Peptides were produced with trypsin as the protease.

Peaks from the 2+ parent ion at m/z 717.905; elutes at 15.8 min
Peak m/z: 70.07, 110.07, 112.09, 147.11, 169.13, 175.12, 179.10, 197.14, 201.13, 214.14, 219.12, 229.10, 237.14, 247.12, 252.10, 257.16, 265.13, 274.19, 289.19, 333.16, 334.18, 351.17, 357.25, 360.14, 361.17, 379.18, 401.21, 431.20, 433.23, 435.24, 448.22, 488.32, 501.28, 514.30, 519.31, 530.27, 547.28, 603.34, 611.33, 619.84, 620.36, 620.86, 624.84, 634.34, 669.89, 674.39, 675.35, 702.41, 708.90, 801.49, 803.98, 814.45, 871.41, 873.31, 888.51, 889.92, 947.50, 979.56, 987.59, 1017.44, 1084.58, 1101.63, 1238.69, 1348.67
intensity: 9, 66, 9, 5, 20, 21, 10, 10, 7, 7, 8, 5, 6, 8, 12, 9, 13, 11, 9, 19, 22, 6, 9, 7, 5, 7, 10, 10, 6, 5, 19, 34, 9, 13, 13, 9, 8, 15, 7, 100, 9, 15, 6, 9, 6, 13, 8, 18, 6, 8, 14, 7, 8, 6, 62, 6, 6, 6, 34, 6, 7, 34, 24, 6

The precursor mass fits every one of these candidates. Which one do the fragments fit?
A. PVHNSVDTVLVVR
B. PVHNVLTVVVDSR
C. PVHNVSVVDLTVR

Answer: C

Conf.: 99%
Annotated peaks: 110.07 imm(H), 112.09 imm(R-NH3), 169.13 a(2), 175.12 y(1), 237.14 internal VH, 252.10 internal HN, 257.16 y(2)-NH3, 274.19 y(2), 334.18 b(3), 431.20 b(4)-NH3, 448.22 b(4), 488.32 y(4), 530.27 b(5)-NH3, 547.28 b(5), 603.34 y(5), 611.33 y(11)-NH3++, 619.84 y(11)++, 634.34 b(6), 702.41 y(6), 708.90 p-H2O++, 801.49 y(7), 814.45 b(8)-H2O, 888.51 y(8), 947.50 b(9), 987.59 y(9), 1084.58 y(10)-NH3, 1101.63 y(10), 1238.69 y(11)